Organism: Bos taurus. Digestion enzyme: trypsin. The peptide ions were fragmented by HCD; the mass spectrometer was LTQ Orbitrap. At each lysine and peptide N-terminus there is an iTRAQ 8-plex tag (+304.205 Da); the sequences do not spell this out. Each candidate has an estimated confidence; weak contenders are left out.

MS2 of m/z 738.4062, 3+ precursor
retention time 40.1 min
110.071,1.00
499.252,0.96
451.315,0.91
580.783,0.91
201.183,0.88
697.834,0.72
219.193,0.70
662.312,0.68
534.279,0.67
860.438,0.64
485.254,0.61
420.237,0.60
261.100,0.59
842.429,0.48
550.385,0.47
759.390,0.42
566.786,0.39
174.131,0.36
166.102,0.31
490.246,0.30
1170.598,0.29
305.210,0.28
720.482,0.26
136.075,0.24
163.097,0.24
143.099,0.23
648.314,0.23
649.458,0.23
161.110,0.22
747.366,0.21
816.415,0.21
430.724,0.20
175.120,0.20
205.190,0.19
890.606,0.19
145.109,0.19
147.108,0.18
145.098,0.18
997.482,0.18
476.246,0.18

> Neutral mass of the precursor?
2212.197 Da = 3 × (m/z − 1.00728).

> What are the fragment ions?
110.071,immonium H
136.075,immonium Y
305.210,whole tag
420.237,b1
451.315,y1
490.246,b6-H2O²⁺
499.252,b6²⁺
534.279,b2
550.385,y2
580.783,b7²⁺
649.458,y3
662.312,b8²⁺
697.834,b9²⁺
720.482,y4
747.366,b10²⁺
759.390,b4
842.429,b5-H2O
860.438,b5

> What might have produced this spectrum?
1. DNPQTHYYAVAVVK (99%)

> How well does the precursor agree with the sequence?
The expected m/z is 738.4107, making the error -6.1 ppm.

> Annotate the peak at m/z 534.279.
At m/z 534.279: b2, corresponding to the first 2 residues (DN), charge 1+.

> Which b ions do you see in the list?
b1, b2, b4, b5, b6, b7, b8, b9 and b10.